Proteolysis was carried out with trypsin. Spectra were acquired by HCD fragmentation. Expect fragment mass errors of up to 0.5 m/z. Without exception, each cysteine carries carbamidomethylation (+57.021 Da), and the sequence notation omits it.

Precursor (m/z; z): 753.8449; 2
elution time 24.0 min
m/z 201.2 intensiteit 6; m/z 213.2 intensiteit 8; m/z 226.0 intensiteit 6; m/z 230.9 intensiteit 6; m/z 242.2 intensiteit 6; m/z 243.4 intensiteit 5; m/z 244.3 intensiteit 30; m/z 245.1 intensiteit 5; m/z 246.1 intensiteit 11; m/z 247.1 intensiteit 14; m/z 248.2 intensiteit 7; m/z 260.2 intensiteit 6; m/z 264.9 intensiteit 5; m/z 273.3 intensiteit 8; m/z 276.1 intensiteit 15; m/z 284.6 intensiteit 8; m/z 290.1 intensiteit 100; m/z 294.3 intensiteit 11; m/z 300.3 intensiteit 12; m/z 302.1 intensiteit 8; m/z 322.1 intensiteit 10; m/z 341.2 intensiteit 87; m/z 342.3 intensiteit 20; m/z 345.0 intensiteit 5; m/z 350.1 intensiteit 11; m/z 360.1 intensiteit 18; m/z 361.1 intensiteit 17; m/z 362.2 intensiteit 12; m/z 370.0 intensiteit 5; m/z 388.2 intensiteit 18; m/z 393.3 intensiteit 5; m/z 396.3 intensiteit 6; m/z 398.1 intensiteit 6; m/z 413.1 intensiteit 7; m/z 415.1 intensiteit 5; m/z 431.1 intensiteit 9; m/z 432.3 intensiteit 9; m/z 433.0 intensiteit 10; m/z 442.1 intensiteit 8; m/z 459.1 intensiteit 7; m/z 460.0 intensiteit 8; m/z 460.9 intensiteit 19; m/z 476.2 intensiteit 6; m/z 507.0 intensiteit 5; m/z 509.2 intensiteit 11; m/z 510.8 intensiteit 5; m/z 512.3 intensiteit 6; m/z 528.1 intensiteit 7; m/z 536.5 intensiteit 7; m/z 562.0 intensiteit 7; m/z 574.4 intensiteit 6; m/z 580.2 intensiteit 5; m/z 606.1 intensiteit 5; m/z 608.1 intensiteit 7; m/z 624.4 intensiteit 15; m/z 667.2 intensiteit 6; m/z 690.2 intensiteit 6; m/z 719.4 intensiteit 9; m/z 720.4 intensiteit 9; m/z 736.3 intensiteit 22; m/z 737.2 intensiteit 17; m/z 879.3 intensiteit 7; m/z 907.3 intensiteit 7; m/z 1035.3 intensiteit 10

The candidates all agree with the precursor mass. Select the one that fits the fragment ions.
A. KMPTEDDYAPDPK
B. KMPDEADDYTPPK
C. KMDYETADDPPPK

Choose B, KMPDEADDYTPPK.

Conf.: almost certain
Marked peaks: 242.2 b2-18; 244.3 y2; 260.2 b2; 341.2 y3; 442.1 y4; 624.4 y11(2+); 720.4 y6; 1035.3 y9